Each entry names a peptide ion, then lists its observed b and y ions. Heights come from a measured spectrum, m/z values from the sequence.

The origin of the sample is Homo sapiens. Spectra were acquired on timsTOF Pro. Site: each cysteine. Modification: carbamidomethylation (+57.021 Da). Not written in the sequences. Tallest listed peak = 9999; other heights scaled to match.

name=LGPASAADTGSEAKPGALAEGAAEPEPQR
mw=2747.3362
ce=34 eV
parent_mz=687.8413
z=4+
mass|I(rel)|Annotation
268.166|2131|b3
313.666|3015|y5^2
339.203|2403|b4
400.230|2563|y3
426.235|1338|b5
497.272|1224|b6
529.273|1972|y4
542.257|2154|y10^2
568.309|1269|b7
626.326|9999|y5
683.336|3357|b8
698.347|862|y14^2
741.365|2063|b17^2
755.368|1837|y6
784.384|1179|b9
797.907|2131|b18^2
810.921|2063|y16^2
826.405|1496|y7
833.426|2903|b19^2
841.405|1927|b10
897.442|1473|y8
897.947|2448|b20^2
926.458|1700|b21^2
928.437|703|b11
954.464|1723|y9
954.477|1769|y19^2
961.976|453|b22^2
1057.480|657|b12
1083.506|544|y10
1128.517|1088|b13
1154.544|1315|y11
1256.612|657|b14
1338.665|1043|y13
1492.739|544|y15

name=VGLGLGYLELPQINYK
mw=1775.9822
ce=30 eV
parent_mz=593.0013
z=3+
mass|I(rel)|Annotation
381.711|9674|y6^2
424.219|9999|y3
665.362|5436|y5
762.414|2826|y6
773.456|2718|b8
902.498|9782|b9
1004.541|6846|y8

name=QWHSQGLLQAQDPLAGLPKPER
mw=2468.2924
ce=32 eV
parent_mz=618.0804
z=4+
mass|I(rel)|Annotation
313.685|7963|y5^2
362.662|7704|b6^2
398.737|4841|y7^2
401.214|7514|y3
419.204|5668|b7^2
434.256|3120|y8^2
529.309|2993|y4
539.236|5922|b4
539.324|5034|y10^2
596.838|6303|y11^2
626.362|9999|y5
660.867|8852|y12^2
696.386|4331|y13^2
724.316|2676|b6
739.446|3503|y6
760.415|7768|y14^2
796.468|6176|y7
837.400|6049|b7
837.423|7963|b15^2
867.505|2292|y8
950.484|4968|b8
980.589|3313|y9
1077.641|4013|y10
1192.668|2292|y11

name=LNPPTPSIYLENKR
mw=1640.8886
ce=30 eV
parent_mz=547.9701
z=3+
mass|I(rel)|Annotation
417.257|3635|y3
511.785|9916|y8^2
546.299|3801|y4
560.311|8266|y9^2
610.835|9999|y10^2
659.362|8427|y11^2
659.383|7270|y5
707.888|9174|y12^2
822.447|4545|y6
935.531|5454|y7
1022.563|2810|y8
1119.616|4792|y9

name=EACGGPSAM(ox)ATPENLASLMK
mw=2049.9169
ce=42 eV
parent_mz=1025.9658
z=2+
mass|I(rel)|Annotation
391.237|1805|y3
475.161|6039|b5
478.269|9999|y4
549.307|3610|y5
659.245|6039|b7
662.391|1528|y6
730.282|7846|b8
877.318|6318|b9
948.355|3403|b10
1002.529|4653|y9
1049.403|7153|b11
1103.577|3193|y10
1174.614|5556|y11

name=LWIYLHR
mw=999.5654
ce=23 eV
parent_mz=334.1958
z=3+
mass|I(rel)|Annotation
300.171|7201|b2
312.178|5400|y2
425.262|9999|y3
588.325|7499|y4
701.409|5698|y5

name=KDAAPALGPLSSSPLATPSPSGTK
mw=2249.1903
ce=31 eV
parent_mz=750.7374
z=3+
mass|I(rel)|Annotation
248.160|4047|y2
386.203|6030|b4
387.703|6030|y8^2
411.229|6747|b9^2
489.267|5556|y5
511.287|1904|b11^2
528.290|4126|y11^2
554.293|6430|b6
554.803|4443|b12^2
571.806|7460|y12^2
576.299|9999|y6
667.377|1666|b7
673.352|8490|y7
703.388|873|b15^2
724.399|1983|b8
774.399|4682|y8
845.436|5952|y9
958.520|4284|y10
1021.568|2619|b11
1052.550|7143|b23^2
1055.573|3967|y11
1142.605|3332|y12
1195.632|3808|b13

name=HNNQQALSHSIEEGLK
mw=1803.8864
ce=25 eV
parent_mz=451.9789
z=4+
mass|I(rel)|Annotation
252.109|7460|b2
317.218|9999|y3
366.152|7538|b3
446.261|9403|y4
456.743|8730|y8^2
494.211|4179|b4
500.259|8954|y9^2
556.801|8359|y10^2
575.304|5673|y5
592.320|8881|y11^2
622.269|1865|b5
688.388|4702|y6
693.306|2090|b6
720.378|5151|y13^2
775.420|4179|y7
912.479|5746|y8
999.511|7983|y9

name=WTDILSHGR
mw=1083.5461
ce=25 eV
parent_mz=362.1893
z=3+
mass|I(rel)|Annotation
369.199|7612|y3
456.231|9999|y4
569.315|5746|y5
682.399|821|y6
797.426|3134|y7